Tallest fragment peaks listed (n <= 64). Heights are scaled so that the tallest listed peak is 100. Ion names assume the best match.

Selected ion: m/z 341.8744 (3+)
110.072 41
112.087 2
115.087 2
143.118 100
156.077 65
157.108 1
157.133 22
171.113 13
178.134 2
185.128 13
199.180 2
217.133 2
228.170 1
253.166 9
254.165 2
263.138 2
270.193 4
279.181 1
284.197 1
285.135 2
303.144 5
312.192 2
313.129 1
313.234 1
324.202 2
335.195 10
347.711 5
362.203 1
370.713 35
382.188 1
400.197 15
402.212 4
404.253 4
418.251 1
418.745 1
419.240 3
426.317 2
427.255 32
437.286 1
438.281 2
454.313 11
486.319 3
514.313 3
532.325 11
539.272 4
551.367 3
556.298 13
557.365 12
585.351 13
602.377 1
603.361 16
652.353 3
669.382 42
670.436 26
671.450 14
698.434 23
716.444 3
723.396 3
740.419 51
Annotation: 156.077 -> y1, 303.144 -> y2, 400.197 -> y3, 556.298 -> y4, 669.382 -> y5, 335.195 -> y5++, 740.419 -> y6, 370.713 -> y6++, 427.255 -> y7++, 171.113 -> b2, 284.197 -> b3, 285.135 -> y2-H2O, 382.188 -> y3-H2O, 539.272 -> y4-NH3, 652.353 -> y5-NH3, 723.396 -> y6-NH3, 362.203 -> y6-NH3++, 418.745 -> y7-NH3++, 143.118 -> a2, 157.133 -> int(LA-CO), 185.128 -> int(LA), 270.193 -> int(LR), 438.281 -> int(ALRP), 454.313 -> int(LALR), 514.313 -> int(LRPF), 110.072 -> immonium H, 112.087 -> immonium R-NH3
Shortlist:
1. GLLALRPFH (99%)
PTMs: none
Formula: C49H78N14O10
Error: -1.1 ppm
Explained intensity: 74%
Bond coverage: 7 of 8
Protein: Phosphoethanolamine/phosphocholine phosphatase (PHOSPHO1, Q8TCT1)
Species: Homo sapiens
Neutral mass: 1022.601 Da

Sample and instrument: Organism(s): Homo sapiens. Precursors were fragmented using HCD.